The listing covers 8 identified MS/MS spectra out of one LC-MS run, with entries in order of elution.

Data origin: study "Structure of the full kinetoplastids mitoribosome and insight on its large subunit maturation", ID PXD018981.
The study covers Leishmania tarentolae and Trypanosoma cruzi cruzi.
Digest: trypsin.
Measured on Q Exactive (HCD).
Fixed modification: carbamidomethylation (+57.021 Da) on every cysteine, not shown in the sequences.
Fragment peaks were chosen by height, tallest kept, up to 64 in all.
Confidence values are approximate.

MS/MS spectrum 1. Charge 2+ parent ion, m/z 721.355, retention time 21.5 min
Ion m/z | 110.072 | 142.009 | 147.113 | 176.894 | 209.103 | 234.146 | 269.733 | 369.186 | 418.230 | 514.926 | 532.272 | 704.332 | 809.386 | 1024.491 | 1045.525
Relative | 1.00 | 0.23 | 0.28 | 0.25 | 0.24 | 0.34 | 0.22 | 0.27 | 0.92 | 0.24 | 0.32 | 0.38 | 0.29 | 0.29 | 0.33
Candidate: STAHGNQLTNPSSK (very likely, 90%)
Matched intensity: 72%; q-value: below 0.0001
Peak annotations: imm. H 110.072, y1 147.113, internal AH 209.103, y2 234.146, y4 418.230, y5 532.272, b8 809.386, b10 1024.491, y10 1045.525

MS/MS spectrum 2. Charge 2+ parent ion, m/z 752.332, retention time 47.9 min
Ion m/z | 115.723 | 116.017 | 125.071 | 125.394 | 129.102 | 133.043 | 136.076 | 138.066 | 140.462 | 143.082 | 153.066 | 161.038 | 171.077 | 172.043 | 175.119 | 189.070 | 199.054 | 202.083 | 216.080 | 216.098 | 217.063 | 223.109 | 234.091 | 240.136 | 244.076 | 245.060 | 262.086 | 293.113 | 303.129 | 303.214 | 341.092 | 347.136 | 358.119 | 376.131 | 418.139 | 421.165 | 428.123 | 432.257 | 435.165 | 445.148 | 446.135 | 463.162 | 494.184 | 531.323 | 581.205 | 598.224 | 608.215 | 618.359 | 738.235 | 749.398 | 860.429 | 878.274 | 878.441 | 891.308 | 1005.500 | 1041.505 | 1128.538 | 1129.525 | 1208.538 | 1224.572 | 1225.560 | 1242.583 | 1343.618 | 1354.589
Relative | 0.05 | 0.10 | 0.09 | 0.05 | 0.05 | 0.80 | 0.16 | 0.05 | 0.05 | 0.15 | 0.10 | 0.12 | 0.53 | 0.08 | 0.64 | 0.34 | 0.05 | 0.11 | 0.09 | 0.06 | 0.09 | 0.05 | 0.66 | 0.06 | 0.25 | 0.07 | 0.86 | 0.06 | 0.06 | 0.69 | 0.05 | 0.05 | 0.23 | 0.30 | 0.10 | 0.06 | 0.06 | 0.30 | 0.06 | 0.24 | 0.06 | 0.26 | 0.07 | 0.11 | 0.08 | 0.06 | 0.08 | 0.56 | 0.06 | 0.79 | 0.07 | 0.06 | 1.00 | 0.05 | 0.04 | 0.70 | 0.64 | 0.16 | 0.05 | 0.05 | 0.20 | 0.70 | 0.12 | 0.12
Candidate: CTNSYEMSVEKR (near certain, 99%)
Matched intensity: 77%; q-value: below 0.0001
Peak annotations: a1 133.043, imm. Y 136.076, y1 175.119, internal NS 202.083, internal TN 216.098, a2 234.091, b2-H2O 244.076, b2 262.086, internal YE 293.113, internal TNS 303.129, y2 303.214, b3-H2O 358.119, b3 376.131, y3 432.257, a4 435.165, b4-H2O 445.148, b4-NH3 446.135, b4 463.162, y4 531.323, b5-H2O 608.215, y5 618.359, b6-NH3 738.235, y6 749.398, y7-H2O 860.429, y7 878.441, y8 1041.505, y9 1128.538, y10-H2O 1224.572, y10-NH3 1225.560, y10 1242.583, y11 1343.618

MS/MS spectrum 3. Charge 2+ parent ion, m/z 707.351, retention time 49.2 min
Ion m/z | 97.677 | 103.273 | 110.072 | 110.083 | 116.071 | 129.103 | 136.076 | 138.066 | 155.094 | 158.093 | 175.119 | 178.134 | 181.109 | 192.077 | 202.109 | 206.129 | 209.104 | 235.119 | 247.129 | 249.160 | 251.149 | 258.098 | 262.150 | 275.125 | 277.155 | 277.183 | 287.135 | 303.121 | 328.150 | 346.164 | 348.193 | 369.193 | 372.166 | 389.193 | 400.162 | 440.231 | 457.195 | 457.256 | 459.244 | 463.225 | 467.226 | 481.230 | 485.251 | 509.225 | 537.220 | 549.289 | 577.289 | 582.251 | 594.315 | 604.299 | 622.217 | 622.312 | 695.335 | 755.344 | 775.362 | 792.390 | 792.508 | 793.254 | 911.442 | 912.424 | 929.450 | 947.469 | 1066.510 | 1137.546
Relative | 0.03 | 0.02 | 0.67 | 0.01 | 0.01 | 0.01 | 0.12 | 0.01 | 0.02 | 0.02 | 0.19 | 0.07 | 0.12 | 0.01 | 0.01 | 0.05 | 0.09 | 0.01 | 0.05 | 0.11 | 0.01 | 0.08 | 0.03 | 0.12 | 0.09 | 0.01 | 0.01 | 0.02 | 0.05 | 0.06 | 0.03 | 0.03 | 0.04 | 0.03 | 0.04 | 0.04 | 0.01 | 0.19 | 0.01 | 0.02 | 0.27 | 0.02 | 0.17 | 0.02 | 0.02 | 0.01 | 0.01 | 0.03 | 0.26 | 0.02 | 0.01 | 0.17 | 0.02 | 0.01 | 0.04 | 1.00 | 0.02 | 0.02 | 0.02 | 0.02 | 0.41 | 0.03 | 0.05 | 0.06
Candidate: LYAHHPIDYER (near certain, 99%)
Matched intensity: 85%; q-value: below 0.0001
Peak annotations: imm. H 110.072, imm. Y 136.076, y1-NH3 158.093, y1 175.119, internal AH-CO 181.109, internal AH 209.104, internal HP 235.119, internal HH-CO 247.129, a2 249.160, internal HH 275.125, b2 277.155, y2-NH3 287.135, internal AHH 346.164, b3 348.193, internal YAH 372.166, a4 457.256, y3 467.226, b4 485.251, internal YAHH 509.225, y4 582.251, a5 594.315, b5-H2O 604.299, b5 622.312, y5 695.335, y6-NH3 775.362, y6 792.390, y7-H2O 911.442, y7-NH3 912.424, y7 929.450, b8 947.469, y8 1066.510, y9 1137.546

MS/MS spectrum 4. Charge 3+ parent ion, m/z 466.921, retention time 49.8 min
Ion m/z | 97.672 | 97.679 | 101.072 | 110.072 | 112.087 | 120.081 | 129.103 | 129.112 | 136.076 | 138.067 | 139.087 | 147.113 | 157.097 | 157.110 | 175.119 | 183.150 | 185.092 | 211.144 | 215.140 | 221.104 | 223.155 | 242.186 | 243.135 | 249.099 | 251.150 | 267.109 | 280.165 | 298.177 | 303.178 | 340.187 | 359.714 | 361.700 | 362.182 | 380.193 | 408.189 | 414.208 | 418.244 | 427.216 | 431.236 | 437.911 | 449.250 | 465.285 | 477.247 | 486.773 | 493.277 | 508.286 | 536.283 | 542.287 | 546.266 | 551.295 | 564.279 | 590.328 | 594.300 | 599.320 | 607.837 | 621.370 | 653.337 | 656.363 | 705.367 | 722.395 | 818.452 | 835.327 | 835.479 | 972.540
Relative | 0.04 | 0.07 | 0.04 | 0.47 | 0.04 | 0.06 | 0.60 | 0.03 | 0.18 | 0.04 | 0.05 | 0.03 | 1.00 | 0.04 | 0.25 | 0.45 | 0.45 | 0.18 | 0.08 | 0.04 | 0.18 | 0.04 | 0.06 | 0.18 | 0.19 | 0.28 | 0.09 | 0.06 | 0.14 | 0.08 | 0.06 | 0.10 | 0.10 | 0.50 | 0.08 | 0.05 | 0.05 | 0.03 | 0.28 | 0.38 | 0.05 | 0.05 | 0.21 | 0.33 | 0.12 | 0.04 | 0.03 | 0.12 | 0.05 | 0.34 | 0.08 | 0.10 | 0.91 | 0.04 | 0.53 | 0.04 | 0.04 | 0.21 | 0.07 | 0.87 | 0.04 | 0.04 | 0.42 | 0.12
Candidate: SPLEHIKYQQR (near certain, 99%)
Matched intensity: 89%; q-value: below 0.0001
Peak annotations: imm. Q 101.072, imm. H 110.072, imm. R-NH3 112.087, imm. R 129.112, imm. Y 136.076, a2 157.097, y1-H2O 157.110, y1 175.119, internal PL-CO 183.150, b2 185.092, internal PL 211.144, internal LE-CO 215.140, internal HI-CO 223.155, internal IK 242.186, internal LE 243.135, internal EH-H2O 249.099, internal HI 251.150, internal EH 267.109, b3-H2O 280.165, b3 298.177, y2 303.178, internal PLE 340.187, y5++ 361.700, internal LEH-H2O 362.182, internal LEH 380.193, y3-NH3 414.208, y6++ 418.244, b4 427.216, y3 431.236, y10+++ 437.911, internal PLEH 477.247, y7++ 486.773, internal LEHI 493.277, internal EHIK 508.286, a5 536.283, y8-H2O++ 542.287, b5-H2O 546.266, y8++ 551.295, b5 564.279, internal PLEHI 590.328, y4 594.300, y9-NH3++ 599.320, y9++ 607.837, y10++ 656.363, y5-NH3 705.367, y5 722.395, y6-NH3 818.452, y6 835.479, y7 972.540

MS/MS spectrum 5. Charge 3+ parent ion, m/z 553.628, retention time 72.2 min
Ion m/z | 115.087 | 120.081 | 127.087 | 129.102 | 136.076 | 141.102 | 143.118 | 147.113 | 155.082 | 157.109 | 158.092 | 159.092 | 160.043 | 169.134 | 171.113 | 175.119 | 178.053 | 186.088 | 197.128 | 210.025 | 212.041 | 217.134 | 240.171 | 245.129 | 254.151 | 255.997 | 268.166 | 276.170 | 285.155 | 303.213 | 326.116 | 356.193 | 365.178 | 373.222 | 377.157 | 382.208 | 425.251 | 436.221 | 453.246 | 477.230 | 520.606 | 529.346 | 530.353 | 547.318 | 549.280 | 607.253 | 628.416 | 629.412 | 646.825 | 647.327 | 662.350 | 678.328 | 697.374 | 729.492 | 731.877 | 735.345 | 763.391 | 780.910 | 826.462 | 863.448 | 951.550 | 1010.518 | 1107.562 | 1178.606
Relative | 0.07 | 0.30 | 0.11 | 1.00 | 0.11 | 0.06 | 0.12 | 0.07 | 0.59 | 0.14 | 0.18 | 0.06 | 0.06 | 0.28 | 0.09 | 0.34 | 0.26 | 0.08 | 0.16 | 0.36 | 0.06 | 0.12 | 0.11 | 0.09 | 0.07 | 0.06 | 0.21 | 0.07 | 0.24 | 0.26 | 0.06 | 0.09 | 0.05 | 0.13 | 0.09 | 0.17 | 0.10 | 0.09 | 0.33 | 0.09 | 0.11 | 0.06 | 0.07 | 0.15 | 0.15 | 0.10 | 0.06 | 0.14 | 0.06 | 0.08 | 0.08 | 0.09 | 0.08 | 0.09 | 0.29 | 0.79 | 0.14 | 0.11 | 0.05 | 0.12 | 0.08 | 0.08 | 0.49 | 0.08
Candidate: VPGINAPFKGEMDRK (near certain, 99%)
Matched intensity: 54%; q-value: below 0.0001
Peak annotations: imm. F 120.081, y1-H2O 129.102, y1 147.113, a2 169.134, b2 197.128, b3 254.151, internal PGI 268.166, internal GIN 285.155, y2 303.213, internal GINA 356.193, internal PFK 373.222, internal PGIN 382.208, internal PGINA 453.246, y14+++ 520.606, y4 549.280, y11++ 646.825, y11++ isotope 647.327, y5 678.328, y13++ 731.877, y6 735.345, y7 863.448, y8 1010.518, y9 1107.562, y10 1178.606

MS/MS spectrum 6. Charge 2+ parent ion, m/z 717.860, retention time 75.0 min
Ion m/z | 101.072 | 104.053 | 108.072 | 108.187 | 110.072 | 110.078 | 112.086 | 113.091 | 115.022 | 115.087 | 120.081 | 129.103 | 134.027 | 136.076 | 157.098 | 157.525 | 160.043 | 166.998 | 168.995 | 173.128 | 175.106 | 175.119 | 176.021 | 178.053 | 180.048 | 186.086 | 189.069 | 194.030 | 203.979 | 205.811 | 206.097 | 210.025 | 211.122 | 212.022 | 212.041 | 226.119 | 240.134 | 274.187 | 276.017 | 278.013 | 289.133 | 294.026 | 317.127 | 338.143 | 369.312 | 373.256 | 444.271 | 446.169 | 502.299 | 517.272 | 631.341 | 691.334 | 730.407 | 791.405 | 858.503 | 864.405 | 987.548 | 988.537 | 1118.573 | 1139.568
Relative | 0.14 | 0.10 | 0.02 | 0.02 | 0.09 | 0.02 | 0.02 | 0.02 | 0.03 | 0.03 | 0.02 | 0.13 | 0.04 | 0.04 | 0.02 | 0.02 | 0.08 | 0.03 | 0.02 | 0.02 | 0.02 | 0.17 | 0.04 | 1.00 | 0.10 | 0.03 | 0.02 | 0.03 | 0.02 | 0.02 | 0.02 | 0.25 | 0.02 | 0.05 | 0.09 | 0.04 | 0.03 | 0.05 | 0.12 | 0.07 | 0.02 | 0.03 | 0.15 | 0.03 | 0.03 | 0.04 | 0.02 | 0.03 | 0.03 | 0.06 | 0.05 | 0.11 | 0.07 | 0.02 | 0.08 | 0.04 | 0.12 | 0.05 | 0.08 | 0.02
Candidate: MGQMEKVEEVVR (near certain, 99%)
Matched intensity: 28%; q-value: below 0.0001
Peak annotations: imm. Q 101.072, imm. M 104.053, imm. R-NH3 112.086, y1 175.119, b2 189.069, y2 274.187, a3 289.133, b3 317.127, y3 373.256, internal GQME 446.169, y4 502.299, y5 631.341, y6 730.407, y7 858.503, y8 987.548, y9 1118.573

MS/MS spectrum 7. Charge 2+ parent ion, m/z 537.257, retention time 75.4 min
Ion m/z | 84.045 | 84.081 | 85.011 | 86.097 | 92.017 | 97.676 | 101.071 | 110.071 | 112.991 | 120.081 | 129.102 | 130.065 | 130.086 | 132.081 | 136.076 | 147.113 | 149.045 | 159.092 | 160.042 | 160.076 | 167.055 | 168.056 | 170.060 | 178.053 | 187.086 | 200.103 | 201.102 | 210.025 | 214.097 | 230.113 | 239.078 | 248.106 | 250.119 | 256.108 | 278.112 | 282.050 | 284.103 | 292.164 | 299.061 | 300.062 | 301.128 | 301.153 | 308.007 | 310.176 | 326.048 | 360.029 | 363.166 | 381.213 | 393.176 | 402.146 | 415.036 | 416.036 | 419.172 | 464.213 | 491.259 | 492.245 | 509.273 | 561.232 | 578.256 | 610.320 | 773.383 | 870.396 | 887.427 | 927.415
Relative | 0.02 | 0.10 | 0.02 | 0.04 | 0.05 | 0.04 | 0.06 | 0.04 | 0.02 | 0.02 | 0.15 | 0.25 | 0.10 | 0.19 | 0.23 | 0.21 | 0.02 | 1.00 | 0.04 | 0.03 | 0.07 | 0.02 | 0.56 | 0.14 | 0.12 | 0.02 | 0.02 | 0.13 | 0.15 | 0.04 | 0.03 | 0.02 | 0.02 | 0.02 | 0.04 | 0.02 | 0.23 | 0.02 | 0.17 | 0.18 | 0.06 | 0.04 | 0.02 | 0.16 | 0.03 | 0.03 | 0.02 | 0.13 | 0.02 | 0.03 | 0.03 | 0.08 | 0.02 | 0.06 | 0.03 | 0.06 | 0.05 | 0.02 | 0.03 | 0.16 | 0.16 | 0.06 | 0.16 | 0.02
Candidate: WNYTQAYK (near certain, 99%)
Matched intensity: 56%; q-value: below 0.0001
Peak annotations: imm. Q-NH3 84.045, imm. K-NH3 84.081, imm. Q 101.071, y1-H2O 129.102, y1-NH3 130.086, imm. Y 136.076, y1 147.113, imm. W 159.092, internal QA 200.103, internal TQ 230.113, internal NY-CO 250.119, internal NY 278.112, b2-NH3 284.103, y2-H2O 292.164, b2 301.128, internal TQA 301.153, y2 310.176, internal QAY 363.166, y3 381.213, internal YTQ 393.176, internal YTQA 464.213, y4-H2O 491.259, y4-NH3 492.245, y4 509.273, y5 610.320, y6 773.383, y7-NH3 870.396, y7 887.427

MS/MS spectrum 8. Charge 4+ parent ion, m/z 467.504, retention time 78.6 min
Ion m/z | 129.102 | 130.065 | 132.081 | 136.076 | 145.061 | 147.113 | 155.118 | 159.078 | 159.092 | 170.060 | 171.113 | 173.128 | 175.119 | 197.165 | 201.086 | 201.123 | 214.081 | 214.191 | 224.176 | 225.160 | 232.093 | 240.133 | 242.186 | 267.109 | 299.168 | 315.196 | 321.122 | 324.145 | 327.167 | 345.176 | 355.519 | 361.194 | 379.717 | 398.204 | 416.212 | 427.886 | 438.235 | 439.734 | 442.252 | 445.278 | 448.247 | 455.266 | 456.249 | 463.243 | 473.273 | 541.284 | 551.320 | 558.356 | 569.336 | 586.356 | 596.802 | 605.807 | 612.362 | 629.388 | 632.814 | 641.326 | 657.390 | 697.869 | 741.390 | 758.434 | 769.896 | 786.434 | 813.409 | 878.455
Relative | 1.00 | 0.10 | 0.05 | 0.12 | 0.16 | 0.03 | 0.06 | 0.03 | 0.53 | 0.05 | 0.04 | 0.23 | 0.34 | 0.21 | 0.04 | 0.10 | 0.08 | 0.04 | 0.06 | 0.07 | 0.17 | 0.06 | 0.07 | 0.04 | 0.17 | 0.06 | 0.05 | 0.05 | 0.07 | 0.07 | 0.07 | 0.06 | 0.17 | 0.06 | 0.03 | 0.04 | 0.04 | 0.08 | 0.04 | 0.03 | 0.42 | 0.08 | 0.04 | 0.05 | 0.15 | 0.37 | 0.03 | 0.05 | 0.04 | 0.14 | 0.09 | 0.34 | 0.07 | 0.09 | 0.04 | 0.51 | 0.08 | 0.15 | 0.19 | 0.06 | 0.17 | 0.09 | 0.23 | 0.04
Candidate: KLSGSLAEWHEAVQRR (near certain, 99%)
Matched intensity: 74%; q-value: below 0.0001
Peak annotations: internal SG 145.061, imm. W 159.092, internal AV 171.113, internal LS-CO 173.128, y1 175.119, internal AE 201.086, internal LS 201.123, internal SGS-H2O 214.081, a2 214.191, b2-H2O 224.176, b2-NH3 225.160, internal SGS 232.093, b2 242.186, internal HE 267.109, y7+++ 299.168, y5++ 315.196, internal WH 324.145, internal LSGS 345.176, y8+++ 361.194, y6++ 379.717, y10+++ 427.886, y7-NH3++ 439.734, y3-NH3 442.252, a5 445.278, y7++ 448.247, b5-H2O 455.266, b5-NH3 456.249, precursor-NH3++++ 463.243, b5 473.273, y8++ 541.284, b6-NH3 569.336, b6 586.356, y9-H2O++ 596.802, y9++ 605.807, y5-NH3 612.362, y5 629.388, y10-NH3++ 632.814, y10++ 641.326, b7 657.390, y11++ 697.869, y12++ 741.390, y6 758.434, y13++ 769.896, b8 786.434, y14++ 813.409, y7-NH3 878.455